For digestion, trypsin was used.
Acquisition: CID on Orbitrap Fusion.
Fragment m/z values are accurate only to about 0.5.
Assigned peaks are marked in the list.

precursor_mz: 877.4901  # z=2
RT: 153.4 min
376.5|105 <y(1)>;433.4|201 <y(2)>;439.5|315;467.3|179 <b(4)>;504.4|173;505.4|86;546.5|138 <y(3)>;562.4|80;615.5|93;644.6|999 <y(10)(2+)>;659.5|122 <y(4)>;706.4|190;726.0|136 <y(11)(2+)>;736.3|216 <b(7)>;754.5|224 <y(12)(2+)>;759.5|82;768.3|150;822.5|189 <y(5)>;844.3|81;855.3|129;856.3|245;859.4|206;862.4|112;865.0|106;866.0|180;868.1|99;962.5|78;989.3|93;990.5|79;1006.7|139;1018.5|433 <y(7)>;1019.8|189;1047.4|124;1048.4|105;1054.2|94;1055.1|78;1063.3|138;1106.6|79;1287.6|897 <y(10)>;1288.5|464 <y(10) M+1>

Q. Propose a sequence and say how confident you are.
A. FVGYPGDPVYLLGK(+229.16), probability 0.99

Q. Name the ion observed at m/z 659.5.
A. The identity of the m/z 659.5 peak is y(4): the last 4 residues (LLGK), charge 1+.

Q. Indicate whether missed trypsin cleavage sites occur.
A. It has none.

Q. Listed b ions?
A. b4 and b7.